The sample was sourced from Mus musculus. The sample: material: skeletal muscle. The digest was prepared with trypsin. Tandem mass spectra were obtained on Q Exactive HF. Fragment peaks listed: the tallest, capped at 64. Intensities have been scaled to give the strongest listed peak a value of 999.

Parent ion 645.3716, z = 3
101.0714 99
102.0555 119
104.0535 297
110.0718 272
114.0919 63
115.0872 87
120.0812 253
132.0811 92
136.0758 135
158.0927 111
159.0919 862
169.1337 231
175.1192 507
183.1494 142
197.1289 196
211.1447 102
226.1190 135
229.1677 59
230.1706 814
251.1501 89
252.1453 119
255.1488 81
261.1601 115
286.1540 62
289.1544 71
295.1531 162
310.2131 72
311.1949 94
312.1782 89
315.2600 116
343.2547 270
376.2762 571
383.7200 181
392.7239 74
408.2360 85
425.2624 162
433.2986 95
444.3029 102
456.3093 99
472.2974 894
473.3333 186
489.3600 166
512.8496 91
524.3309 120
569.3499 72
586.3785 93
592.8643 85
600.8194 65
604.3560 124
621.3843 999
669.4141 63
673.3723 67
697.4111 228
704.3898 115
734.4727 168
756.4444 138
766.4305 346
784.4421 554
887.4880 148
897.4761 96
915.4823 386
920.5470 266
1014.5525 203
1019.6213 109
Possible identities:
1. (+229.16)-LEPQSMVWLPVLHR 99%
Chemical formula: C87[13C]4H145N22[15N]O21S | Intensity explained: 77% | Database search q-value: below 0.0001 | Precursor neutral mass: 1933.093 Da | Residues the ladder does not order: none
Annotation: y1 at 175.1192; y2 at 312.1782; y3 at 425.2624; y4 at 524.3309; y5 at 621.3843; y5^2 at 311.1949; y6 at 734.4727; y7 at 920.5470; y8 at 1019.6213; b1 at 343.2547; b2 at 472.2974; b3 at 569.3499; b4 at 697.4111; b5 at 784.4421; b6 at 915.4823; b7 at 1014.5525; y1-NH3 at 158.0927; y2-NH3 at 295.1531; y3-NH3 at 408.2360; y5-NH3 at 604.3560; b5-H2O at 766.4305; b6-H2O at 897.4761; a1 at 315.2600; a2 at 444.3029; a4 at 669.4141; a5 at 756.4444; a6 at 887.4880; int. PV-CO at 169.1337; int. LP-CO at 183.1494; int. PV at 197.1289; int. LP at 211.1447; int. PQ at 226.1190; int. LH at 251.1501; int. VW at 286.1540; int. LPV at 310.2131; imm. Q at 101.0714; imm. E at 102.0555; imm. M at 104.0535; imm. H at 110.0718; imm. W at 159.0919; intact tag at 230.1706